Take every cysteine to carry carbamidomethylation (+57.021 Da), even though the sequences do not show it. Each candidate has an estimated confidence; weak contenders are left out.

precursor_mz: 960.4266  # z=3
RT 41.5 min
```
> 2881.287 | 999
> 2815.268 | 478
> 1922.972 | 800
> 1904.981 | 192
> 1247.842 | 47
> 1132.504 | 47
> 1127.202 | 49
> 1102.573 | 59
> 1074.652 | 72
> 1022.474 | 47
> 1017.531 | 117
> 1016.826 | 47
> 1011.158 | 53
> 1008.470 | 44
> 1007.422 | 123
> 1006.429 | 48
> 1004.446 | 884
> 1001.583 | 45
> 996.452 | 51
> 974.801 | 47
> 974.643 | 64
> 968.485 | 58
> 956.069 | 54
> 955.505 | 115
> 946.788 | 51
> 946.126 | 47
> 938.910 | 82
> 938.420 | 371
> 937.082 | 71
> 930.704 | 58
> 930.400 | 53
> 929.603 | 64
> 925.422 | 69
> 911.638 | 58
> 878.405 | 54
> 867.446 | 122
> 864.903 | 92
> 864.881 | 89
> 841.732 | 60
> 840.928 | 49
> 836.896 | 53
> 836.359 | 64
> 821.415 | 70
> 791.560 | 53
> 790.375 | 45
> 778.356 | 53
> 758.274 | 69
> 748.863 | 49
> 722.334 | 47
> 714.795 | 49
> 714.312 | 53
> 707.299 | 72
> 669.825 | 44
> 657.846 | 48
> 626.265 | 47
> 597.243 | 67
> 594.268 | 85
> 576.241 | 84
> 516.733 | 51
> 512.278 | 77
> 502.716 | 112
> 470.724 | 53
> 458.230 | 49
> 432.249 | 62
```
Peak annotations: 836.36 -> y(7) | 1004.45 -> y(9) | 576.24 -> y(10) 2+ | 867.45 -> b(8) | 669.83 -> b(12) 2+ | 864.90 -> b(16) 2+ | 938.42 -> b(17) 2+ | 1022.47 -> b(19) 2+
Ranked matches:
* AQGFNVLHPMGWDAFGM(ox)PAENAAM(ox)ER (confidence 0.60)
Precursor neutral mass: 2878.258 Da

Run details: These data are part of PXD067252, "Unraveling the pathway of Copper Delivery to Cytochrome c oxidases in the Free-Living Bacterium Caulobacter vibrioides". Species sampled: Caulobacter vibrioides NA1000. The protein sample was treated with trypsin for digestion. Instrument of acquisition: timsTOF Pro.